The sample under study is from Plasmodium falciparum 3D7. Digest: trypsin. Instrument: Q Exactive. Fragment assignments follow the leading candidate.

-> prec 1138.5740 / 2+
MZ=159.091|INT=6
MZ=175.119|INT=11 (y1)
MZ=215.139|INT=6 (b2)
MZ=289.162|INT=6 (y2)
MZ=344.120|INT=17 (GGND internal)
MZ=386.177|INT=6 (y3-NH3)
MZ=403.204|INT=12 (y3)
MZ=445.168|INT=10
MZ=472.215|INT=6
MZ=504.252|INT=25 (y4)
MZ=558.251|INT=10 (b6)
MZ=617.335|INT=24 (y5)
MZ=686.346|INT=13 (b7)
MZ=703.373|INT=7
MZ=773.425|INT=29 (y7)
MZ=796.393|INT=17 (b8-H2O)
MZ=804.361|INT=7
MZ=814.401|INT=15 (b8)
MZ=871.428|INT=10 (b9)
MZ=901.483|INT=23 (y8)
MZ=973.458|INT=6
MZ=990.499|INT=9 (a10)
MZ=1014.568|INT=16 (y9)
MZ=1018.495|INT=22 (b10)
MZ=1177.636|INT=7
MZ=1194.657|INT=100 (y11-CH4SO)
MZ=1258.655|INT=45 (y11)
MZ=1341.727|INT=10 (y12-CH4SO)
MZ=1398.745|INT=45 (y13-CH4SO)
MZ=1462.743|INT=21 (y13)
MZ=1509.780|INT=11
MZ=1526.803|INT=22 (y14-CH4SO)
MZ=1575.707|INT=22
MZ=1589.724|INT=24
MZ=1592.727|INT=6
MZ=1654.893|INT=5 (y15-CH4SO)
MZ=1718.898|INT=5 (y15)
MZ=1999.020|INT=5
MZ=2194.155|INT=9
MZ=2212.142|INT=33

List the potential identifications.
{"ITGGNDKQGFPM[Oxidation]IQGVLTNNR": "almost certain"}

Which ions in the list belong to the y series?
y1, y2, y3, y4, y5, y7, y8, y9, y11, y13 and y15.

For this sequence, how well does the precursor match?
m/z (calc) = 1138.5762; error = -2.0 ppm.

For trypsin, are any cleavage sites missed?
1; cleavage was missed after K7.